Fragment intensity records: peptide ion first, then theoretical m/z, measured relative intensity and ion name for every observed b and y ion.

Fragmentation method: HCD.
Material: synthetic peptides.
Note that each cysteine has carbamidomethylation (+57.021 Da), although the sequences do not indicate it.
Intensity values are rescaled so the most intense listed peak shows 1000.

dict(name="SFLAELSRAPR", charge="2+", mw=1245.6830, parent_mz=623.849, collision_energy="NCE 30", m_z=[175.12, 235.11, 272.17, 343.21, 348.19, 350.22, 419.23, 450.26, 506.80, 548.27, 580.33, 586.34, 661.36, 699.43, 828.47, 899.51, 904.49, 975.53, 1012.59, 1072.58], RelativeIntensity=[320, 1000, 310, 350, 600, 560, 210, 170, 380, 210, 130, 50, 60, 170, 70, 180, 300, 310, 50, 150], ion=["y1", "b2", "y2", "y3", "b3", "y6++", "b4", "y8++", "y9++", "b5", "y10++", "y5", "b6", "y6", "y7", "y8", "b8", "b9", "y9", "b10"])

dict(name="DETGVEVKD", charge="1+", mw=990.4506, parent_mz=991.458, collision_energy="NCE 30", m_z=[245.08, 262.14, 346.12, 361.21, 403.15, 490.25, 502.21, 589.32, 631.26, 646.34, 730.33, 747.39, 876.43], RelativeIntensity=[270, 740, 160, 640, 600, 500, 890, 160, 1000, 210, 330, 270, 140], ion=["b2", "y2", "b3", "y3", "b4", "y4", "b5", "y5", "b6", "y6", "b7", "y7", "y8"])

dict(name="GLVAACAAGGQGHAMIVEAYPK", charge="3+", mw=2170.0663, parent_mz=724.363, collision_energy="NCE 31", m_z=[147.11, 171.11, 244.17, 270.18, 341.22, 407.23, 412.26, 478.27, 607.31, 608.31, 672.34, 700.85, 706.38, 729.36, 764.88, 800.40, 880.42, 915.93, 950.50, 951.45, 1021.54, 1158.60, 1215.62], RelativeIntensity=[380, 410, 1000, 440, 160, 110, 80, 80, 60, 60, 170, 50, 110, 170, 170, 170, 140, 130, 100, 140, 80, 70, 60], ion=["y1", "b2", "y2", "b3", "b4", "y3", "b5", "y4", "y5", "y11++", "y12++", "y13++", "y6", "y14++", "y15++", "y16++", "y17++", "y18++", "y8", "y19++", "y9", "y10", "y11"])

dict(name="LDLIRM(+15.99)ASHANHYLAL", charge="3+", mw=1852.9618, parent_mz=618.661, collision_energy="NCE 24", m_z=[132.10, 203.14, 229.12, 316.22, 415.23, 469.75, 479.29, 527.28, 619.82, 688.35, 700.35, 756.89, 769.88, 801.43, 813.43, 826.42, 861.94, 870.95, 916.49], RelativeIntensity=[278, 375, 42, 56, 14, 28, 28, 56, 69, 1000, 28, 56, 597, 28, 42, 444, 319, 97, 28], ion=["y1", "y2", "b2", "y3", "b7++", "y8++", "y4", "b9++", "b11++", "b12++", "y12++", "y13++", "b13++", "y7", "y14++", "b14++", "b15++", "y15++", "b8"])

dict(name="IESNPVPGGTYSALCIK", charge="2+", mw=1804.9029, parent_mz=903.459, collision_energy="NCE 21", m_z=[243.13, 260.20, 420.23, 444.21, 533.31, 541.26, 583.80, 640.33, 681.86, 691.38, 738.88, 782.40, 794.40, 851.43, 955.49, 1012.51, 1069.53, 1166.59, 1265.66, 1362.71, 1563.78], RelativeIntensity=[50, 10, 20, 110, 10, 50, 60, 310, 100, 10, 60, 80, 10, 10, 10, 20, 30, 1000, 30, 210, 20], ion=["b2", "y2", "y3", "b4", "y4", "b5", "y11++", "b6", "y13++", "y6", "y14++", "y15++", "b8", "b9", "y8", "y9", "y10", "y11", "y12", "y13", "y15"])

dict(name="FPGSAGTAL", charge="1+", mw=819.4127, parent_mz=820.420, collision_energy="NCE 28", m_z=[245.13, 302.15, 389.18, 460.22, 517.24, 576.30, 618.29, 673.35, 689.33], RelativeIntensity=[230, 110, 270, 590, 350, 150, 470, 1000, 800], ion=["b2", "b3", "b4", "b5", "b6", "y7", "b7", "y8", "b8"])

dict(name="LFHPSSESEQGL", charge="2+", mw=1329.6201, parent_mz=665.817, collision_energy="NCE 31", m_z=[132.10, 189.12, 317.18, 398.22, 443.21, 507.73, 582.30, 600.27, 669.34, 798.38, 885.41, 1014.45, 1142.51, 1199.53], RelativeIntensity=[620, 1000, 240, 990, 80, 140, 110, 180, 130, 510, 440, 710, 310, 170], ion=["y1", "y2", "y3", "b3", "b8++", "b9++", "b5", "b11++", "b6", "b7", "b8", "b9", "b10", "b11"])

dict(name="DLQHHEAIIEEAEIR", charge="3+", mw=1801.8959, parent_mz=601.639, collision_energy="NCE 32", m_z=[175.12, 229.12, 288.20, 316.15, 380.67, 416.19, 417.25, 430.23, 472.73, 488.28, 494.24, 529.27, 593.80, 617.33, 631.29, 655.34, 658.32, 723.87, 746.37, 760.34, 831.37, 859.45, 944.46, 972.54, 1043.57, 1057.54, 1172.62, 1186.59, 1309.67], RelativeIntensity=[100, 40, 280, 20, 320, 990, 80, 20, 410, 310, 60, 60, 80, 540, 110, 30, 40, 40, 1000, 140, 530, 560, 390, 90, 60, 40, 30, 10, 20], ion=["y1", "b2", "y2", "b5++", "b6++", "b7++", "y3", "y7++", "b8++", "y4", "b4", "b9++", "b10++", "y5", "b5", "y11++", "b11++", "y12++", "y6", "b6", "b7", "y7", "b8", "y8", "y9", "b9", "y10", "b10", "y11"])

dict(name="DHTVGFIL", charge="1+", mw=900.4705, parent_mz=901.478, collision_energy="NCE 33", m_z=[245.19, 253.09, 354.14, 453.21, 510.23, 649.39, 657.30, 770.38, 786.45], RelativeIntensity=[40, 1000, 920, 190, 540, 20, 720, 250, 20], ion=["y2", "b2", "b3", "b4", "b5", "y6", "b6", "b7", "y7"])